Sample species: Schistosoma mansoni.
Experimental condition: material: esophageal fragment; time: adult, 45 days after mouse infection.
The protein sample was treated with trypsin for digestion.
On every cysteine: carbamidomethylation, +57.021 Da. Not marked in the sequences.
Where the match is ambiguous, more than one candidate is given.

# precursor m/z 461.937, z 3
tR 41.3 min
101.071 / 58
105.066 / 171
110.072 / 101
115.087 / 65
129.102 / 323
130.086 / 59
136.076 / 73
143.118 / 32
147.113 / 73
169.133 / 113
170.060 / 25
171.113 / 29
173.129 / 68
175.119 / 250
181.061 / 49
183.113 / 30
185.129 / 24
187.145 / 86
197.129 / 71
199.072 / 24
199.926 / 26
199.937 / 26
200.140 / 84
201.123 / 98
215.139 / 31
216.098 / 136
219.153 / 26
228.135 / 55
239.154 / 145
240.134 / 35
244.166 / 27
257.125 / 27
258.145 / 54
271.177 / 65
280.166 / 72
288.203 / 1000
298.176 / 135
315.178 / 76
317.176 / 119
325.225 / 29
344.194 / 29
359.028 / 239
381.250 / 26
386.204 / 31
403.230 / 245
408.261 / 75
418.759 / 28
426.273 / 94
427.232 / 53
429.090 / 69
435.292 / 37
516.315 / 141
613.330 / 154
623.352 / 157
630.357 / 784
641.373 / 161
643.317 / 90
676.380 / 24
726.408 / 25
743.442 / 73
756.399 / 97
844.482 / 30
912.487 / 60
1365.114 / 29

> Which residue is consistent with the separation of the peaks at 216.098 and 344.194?
The peaks are 128.096 apart, matching lysine (K) with residue mass 128.095.

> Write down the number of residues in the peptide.
Its length is 12 residues.

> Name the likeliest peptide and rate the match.
SQKPVTINIDLR [firm]

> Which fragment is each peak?
101.071 -> imm. Q; 169.133 -> internal PV-CO; 173.129 -> internal VT-CO; 175.119 -> y1; 183.113 -> internal VT-H2O; 187.145 -> internal TI-CO; 197.129 -> internal PV; 199.072 -> b2-NH3; 200.140 -> internal IN-CO; 201.123 -> internal VT; 215.139 -> internal TI; 216.098 -> b2; 228.135 -> internal IN; 271.177 -> y2-NH3; 280.166 -> internal PVT-H2O; 288.203 -> y2; 298.176 -> internal PVT; 325.225 -> internal KPV; 344.194 -> b3; 386.204 -> y3-NH3; 403.230 -> y3; 426.273 -> internal KPVT; 516.315 -> y4; 613.330 -> y5-NH3; 623.352 -> b6-H2O; 630.357 -> y5; 726.408 -> y6-NH3; 743.442 -> y6; 844.482 -> y7

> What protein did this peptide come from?
BCL domain-containing protein (A0A5K4EZG3), residues 458 to 469.